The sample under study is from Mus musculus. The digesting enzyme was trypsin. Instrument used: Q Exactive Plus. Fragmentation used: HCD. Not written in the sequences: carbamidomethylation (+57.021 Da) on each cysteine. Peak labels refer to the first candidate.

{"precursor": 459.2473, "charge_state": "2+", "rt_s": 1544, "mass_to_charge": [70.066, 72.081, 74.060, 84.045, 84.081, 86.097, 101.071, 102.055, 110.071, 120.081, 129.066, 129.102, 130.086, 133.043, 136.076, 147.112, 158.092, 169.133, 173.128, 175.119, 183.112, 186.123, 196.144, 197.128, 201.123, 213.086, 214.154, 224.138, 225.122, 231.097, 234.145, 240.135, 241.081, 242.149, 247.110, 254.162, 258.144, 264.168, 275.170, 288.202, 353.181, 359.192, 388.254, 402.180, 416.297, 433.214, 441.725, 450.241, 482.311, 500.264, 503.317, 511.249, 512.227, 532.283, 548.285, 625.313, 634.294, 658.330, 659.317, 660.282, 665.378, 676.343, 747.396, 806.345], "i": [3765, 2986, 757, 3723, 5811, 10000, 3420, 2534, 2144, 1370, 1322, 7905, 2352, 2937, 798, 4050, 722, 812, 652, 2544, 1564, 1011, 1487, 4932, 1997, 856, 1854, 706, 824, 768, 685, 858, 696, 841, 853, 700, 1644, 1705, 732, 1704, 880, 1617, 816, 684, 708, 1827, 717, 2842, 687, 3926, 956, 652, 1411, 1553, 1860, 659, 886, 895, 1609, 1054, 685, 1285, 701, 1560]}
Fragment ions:
147.112  y1 +K
275.170  y2 +Q
388.254  y3 +L
548.285  y4 +C
676.343  y5 +Q
242.149  b2 +QI
129.102  y1-H2O
130.086  y1-NH3
258.144  y2-NH3
659.317  y5-NH3
224.138  b2-H2O
225.122  b2-NH3
353.181  b3-NH3
512.227  b4-H2O
625.313  b5-H2O
101.071  a1
214.154  a2
450.241  precursor-H2O++
402.180  internal IQC
84.045  immonium Q-NH3
84.081  immonium K-NH3
86.097  immonium L/I
133.043  immonium C(cam)
Assignment: QIQCLQK
ID confidence: very strong, 99%
PTMs: only the fixed ones; Precursor mass error: +0.0 ppm; Share of listed intensity explained: 50%; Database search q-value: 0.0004; Protein match: cAMP-dependent protein kinase type I-alpha regulatory subunit (Prkar1a, Q9DBC7); Residues: 64-70; Species: Mus musculus; Neutral mass: 916.480 Da